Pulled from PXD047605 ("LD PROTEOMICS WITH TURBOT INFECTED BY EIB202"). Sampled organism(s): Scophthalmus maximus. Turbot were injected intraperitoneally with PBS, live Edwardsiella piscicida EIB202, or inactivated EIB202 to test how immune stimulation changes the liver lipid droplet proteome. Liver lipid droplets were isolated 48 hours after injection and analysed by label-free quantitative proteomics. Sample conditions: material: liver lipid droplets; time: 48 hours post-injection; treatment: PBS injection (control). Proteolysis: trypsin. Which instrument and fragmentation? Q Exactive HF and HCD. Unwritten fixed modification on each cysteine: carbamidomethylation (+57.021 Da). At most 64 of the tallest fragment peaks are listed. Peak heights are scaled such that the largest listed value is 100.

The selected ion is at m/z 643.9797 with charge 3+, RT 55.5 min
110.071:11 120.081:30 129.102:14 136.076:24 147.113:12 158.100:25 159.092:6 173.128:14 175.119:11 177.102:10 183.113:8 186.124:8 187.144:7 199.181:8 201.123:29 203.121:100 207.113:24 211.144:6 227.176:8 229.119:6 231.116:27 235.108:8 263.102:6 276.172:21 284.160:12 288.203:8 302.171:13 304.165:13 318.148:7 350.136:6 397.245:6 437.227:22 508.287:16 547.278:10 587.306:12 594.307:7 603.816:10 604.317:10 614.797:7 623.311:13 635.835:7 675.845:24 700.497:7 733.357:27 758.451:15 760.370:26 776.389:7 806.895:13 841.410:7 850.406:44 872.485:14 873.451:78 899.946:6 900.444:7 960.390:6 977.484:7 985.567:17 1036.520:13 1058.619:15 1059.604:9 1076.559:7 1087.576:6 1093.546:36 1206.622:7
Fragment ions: 110.071 [imm. H] | 120.081 [imm. F] | 136.076 [imm. Y] | 173.128 [SL-CO internal] | 175.119 [y1] | 183.113 [SL-H2O internal] | 201.123 [SL internal] | 203.121 [a2] | 207.113 [SF-CO internal] | 231.116 [b2] | 235.108 [SF internal] | 263.102 [FD internal] | 318.148 [b3] | 350.136 [SFD internal] | 437.227 [y7^2+] | 508.287 [y4] | 547.278 [y9^2+] | 603.816 [y10^2+] | 604.317 [y10^2+ isotope] | 623.311 [y5] | 675.845 [y12^2+] | 733.357 [y13^2+] | 760.370 [y6] | 806.895 [y14^2+] | 841.410 [y15-H2O^2+] | 850.406 [y15^2+] | 873.451 [y7] | 899.946 [y16^2+] | 900.444 [y16^2+ isotope] | 1036.520 [y8] | 1093.546 [y9] | 1206.622 [y10]
Candidates, best first: {"MVSFDGSLGYLHN[+0.9840]GLYR": "high"}
Modified residues: deamidation on N13
Formula: C87H128N22O26S
Precursor mass error: +4.2 ppm
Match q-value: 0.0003
Order not shown by the fragments: G6-S7, G14-Y16